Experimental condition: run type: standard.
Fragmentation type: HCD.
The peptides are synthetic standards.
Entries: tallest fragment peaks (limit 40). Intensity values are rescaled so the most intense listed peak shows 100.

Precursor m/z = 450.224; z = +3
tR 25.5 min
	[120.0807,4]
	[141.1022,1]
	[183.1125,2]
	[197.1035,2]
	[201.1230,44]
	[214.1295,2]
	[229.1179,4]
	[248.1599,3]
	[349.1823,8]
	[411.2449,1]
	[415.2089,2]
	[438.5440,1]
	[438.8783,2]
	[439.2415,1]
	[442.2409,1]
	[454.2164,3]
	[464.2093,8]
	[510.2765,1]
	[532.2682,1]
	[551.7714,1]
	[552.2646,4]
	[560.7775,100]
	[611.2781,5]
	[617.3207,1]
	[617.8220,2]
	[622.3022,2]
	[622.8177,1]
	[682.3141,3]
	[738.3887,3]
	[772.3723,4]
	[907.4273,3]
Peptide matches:
- DLGRPQAFDSSR	very high, 99%
Modified residues: none
Chemical formula: C56H89N19O20
Theoretical neutral mass: 1347.6531 Da
Matched intensity: 90%
Cleavages seen: 8 of 11
Observed mass: 1347.650 Da
Order taken from the database: P5-Q6, S10-R12
Marked peaks: 120.0807 [F immonium]; 201.1230 [a2]; 214.1295 [internal GR]; 229.1179 [b2]; 349.1823 [y3]; 439.2415 [internal GRPQ]; 442.2409 [b4]; 454.2164 [y8 2+]; 464.2093 [y4]; 532.2682 [y9 2+]; 551.7714 [y10-H2O 2+]; 552.2646 [y10-NH3 2+]; 560.7775 [y10 2+]; 611.2781 [y5]; 617.3207 [y11 2+]; 617.8220 [y11 2+ iso1]; 682.3141 [y6]; 738.3887 [b7]; 907.4273 [y8]